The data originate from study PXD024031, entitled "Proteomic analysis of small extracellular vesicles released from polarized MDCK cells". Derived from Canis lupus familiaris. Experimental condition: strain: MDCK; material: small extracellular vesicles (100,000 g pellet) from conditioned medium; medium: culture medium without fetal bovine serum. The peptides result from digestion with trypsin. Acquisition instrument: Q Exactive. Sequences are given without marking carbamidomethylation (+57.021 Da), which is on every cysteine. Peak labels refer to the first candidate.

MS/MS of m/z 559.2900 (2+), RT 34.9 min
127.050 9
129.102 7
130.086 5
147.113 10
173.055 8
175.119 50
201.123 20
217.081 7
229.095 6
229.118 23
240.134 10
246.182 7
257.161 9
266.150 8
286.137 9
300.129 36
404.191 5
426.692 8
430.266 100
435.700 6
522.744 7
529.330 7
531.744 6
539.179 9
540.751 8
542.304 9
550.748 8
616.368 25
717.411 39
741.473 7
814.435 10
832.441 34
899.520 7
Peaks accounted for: 147.113 (y1 +K) | 246.182 (y2 +V) | 430.266 (y4 +PS) | 529.330 (y5 +V) | 616.368 (y6 +S) | 717.411 (y7 +T) | 832.441 (y8 +D) | 173.055 (b2 +GD) | 286.137 (b3 +L) | 129.102 (y1-H2O) | 130.086 (y1-NH3) | 814.435 (y8-H2O) | 201.123 (int. DL-CO) | 217.081 (int. DT) | 229.118 (int. DL)
Call: GDLDTSVPSVK 99%
PTMs: none
Molecular formula: C47H80N12O19
Theoretical neutral mass: 1116.5663 Da
Matched intensity: 60%
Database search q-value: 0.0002
Protein match: AHNAK nucleoprotein (AHNAK, A0A8C0MJ24)
Residues: 5559-5569
Organism: Canis lupus
Precursor neutral mass: 1116.565 Da